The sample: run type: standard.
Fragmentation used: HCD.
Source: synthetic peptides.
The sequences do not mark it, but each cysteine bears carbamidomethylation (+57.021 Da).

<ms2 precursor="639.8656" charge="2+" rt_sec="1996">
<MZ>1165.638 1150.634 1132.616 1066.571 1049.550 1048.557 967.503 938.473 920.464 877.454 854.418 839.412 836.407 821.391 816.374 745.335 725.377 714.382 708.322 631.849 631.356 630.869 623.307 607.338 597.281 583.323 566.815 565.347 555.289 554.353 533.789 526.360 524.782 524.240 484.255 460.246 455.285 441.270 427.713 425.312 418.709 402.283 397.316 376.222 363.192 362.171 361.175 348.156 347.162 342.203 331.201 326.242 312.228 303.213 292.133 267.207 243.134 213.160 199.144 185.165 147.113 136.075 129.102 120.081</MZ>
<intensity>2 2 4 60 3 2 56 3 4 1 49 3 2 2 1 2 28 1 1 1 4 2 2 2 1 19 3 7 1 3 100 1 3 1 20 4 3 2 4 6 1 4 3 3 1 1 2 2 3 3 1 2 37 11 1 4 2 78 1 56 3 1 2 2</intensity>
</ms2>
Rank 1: LVVLECYVRK 0.99
Molecular formula: C58H99N15O15S | Mass error: +0.1 ppm | Order not fixed by the main ion series: none
Assignments:
  129.102 y1-H2O
  136.075 immonium Y
  147.113 y1
  185.165 a2
  199.144 internal-VV
  213.160 b2
  243.134 internal-LE
  303.213 y2
  312.228 b3
  342.203 internal-VLE
  363.192 y5 2+
  397.316 a4
  402.283 y3
  418.709 y6-H2O 2+
  425.312 b4
  427.713 y6 2+
  441.270 internal-VVLE
  484.255 y7 2+
  524.782 y8-H2O 2+
  526.360 a5
  533.789 y8 2+
  554.353 b5
  565.347 y4
  566.815 b9 2+
  583.323 y9 2+
  631.356 p-NH3 2+
  714.382 b6
  725.377 y5
  836.407 y6-H2O
  854.418 y6
  877.454 b7
  967.503 y7
  1048.557 y8-H2O
  1049.550 y8-NH3
  1066.571 y8
  1132.616 b9
  1165.638 y9